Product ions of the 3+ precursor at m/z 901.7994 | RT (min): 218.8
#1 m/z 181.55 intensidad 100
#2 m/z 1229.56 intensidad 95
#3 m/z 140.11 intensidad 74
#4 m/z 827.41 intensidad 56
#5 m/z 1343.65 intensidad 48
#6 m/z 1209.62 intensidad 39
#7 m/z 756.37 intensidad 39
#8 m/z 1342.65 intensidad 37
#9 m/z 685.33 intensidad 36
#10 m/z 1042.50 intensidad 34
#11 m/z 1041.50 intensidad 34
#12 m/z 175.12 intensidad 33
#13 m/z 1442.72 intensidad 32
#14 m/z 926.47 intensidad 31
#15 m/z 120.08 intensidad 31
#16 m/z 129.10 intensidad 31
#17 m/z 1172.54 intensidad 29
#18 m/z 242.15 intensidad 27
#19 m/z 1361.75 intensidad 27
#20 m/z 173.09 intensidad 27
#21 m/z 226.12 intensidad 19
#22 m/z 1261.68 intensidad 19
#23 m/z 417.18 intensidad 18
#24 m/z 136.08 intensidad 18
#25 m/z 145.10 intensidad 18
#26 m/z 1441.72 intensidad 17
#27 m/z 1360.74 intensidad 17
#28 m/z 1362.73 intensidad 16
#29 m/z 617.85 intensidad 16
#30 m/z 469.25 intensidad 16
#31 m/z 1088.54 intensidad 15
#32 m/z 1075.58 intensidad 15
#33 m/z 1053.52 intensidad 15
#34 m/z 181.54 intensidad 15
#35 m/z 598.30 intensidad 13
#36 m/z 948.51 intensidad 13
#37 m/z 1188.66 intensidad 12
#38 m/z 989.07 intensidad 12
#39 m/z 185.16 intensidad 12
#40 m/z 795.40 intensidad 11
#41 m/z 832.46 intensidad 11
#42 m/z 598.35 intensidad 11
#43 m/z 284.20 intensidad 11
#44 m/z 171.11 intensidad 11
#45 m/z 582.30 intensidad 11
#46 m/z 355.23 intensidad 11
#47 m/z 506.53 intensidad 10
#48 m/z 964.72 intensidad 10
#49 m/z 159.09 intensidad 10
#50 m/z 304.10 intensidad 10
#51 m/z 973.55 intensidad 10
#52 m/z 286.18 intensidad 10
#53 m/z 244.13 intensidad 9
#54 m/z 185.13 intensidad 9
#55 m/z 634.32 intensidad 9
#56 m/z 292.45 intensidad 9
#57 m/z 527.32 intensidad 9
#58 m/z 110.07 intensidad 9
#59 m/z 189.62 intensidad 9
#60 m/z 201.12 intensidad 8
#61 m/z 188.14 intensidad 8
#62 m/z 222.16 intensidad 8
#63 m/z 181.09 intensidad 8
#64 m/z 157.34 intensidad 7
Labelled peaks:
- 1229.56: y11
- 827.41: y7
- 1343.65: y12 iso1
- 1209.62: y22²⁺
- 756.37: y6
- 1342.65: y12
- 685.33: y5
- 1042.50: y9 iso1
- 1041.50: y9
- 175.12: y1
- 926.47: y8
- 120.08: imm. F
- 1172.54: y10
- 242.15: AIG internal
- 1361.75: b13
- 173.09: b2
- 417.18: IGMD internal
- 136.08: imm. Y
- 145.10: a2
- 1441.72: y13
- 469.25: y3
- 1088.54: y20²⁺
- 598.30: y4
- 171.11: IG internal
- 582.30: b11²⁺
- 304.10: GMD internal
- 286.18: b3
- 244.13: DK internal
- 185.13: AI internal
Peptide call: TAIGK[+57.0215]AGYTDKVVIGMDVAASEFFR (70%)
Measured neutral mass: 2702.376 Da

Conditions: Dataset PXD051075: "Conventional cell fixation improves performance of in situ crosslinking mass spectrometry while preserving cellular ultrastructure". The study covers Escherichia coli and Homo sapiens. Conditions of this sample: strain: A549; material: cells; treatment: no fixation; dose: 1 mM labeling reagent; time: 30 min labeling; medium: Ham's F-12K with 10% FBS. The digest was prepared with trypsin. The measurements used Orbitrap Eclipse as the mass spectrometer and HCD for fragmentation.